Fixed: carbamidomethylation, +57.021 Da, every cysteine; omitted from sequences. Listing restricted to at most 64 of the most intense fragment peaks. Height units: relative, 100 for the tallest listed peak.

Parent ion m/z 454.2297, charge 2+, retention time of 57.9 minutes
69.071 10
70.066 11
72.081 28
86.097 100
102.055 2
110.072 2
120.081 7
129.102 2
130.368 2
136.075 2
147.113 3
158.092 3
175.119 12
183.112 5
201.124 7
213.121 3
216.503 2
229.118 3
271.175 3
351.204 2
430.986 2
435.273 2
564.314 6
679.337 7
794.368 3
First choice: IDDEFLR (99%)
Elemental formula: C40H62N10O14 | Theoretical neutral mass: 906.4447 Da | Explained intensity: 68% | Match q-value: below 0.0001 | Observed mass: 906.445 Da
Ion assignments: 175.12 -> y(1), 435.27 -> y(3), 564.31 -> y(4), 679.34 -> y(5), 794.37 -> y(6), 229.12 -> b(2), 158.09 -> y(1)-NH3, 271.18 -> y(2)-NH3, 201.12 -> a(2), 86.10 -> immonium L/I, 102.06 -> immonium E, 120.08 -> immonium F

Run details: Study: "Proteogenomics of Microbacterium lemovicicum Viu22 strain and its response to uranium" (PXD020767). Origin (species): Microbacterium sp. LEw-1055. enzyme=trypsin. Tandem mass spectra were obtained on Q Exactive HF.